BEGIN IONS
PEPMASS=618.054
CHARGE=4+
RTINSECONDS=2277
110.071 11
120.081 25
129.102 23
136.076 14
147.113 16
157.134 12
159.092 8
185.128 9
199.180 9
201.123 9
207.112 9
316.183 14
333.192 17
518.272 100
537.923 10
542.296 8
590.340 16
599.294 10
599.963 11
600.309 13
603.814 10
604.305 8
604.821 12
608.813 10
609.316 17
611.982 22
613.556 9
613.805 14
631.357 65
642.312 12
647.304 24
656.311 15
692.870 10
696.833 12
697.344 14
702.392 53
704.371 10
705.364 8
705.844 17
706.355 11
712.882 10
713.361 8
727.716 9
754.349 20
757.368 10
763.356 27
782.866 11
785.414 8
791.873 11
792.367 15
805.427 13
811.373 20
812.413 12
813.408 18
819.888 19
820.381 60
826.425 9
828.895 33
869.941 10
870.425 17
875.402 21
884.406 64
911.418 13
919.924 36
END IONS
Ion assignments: 147.113 y1; 333.192 y2; 518.272 y4; 631.357 y5; 316.183 y5++; 702.392 y6; 656.311 b11++; 705.844 b12++; 763.356 b13++; 791.873 b14++; 820.381 b15++; 884.406 b16++; 919.924 b17++; 129.102 y1-H2O; 647.304 b11-H2O++; 696.833 b12-H2O++; 754.349 b13-H2O++; 782.866 b14-H2O++; 811.373 b15-H2O++; 875.402 b16-H2O++; 911.418 b17-NH3++; 613.556 parent-H2O++++; 613.805 parent-NH3++++; 157.134 int AL-CO; 185.128 int AL; 201.123 int SL; 110.071 Imm-H; 159.092 Imm-W
First choice: ENTMHSLDRNIVDGGQALGQWK 0.90
PTMs: none | Chemical formula: C104H165N33O35S | Calculated mass: 2468.1867 Da | Matched intensity: 61% | Bonds covered: 10 of 21 | Observed mass: 2468.187 Da | Residues the ladder does not order: E1-I11, G19-Q20

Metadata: Recorded for this sample: run type: standard. The method of fragmentation was HCD. These are synthetic peptides, not a digest.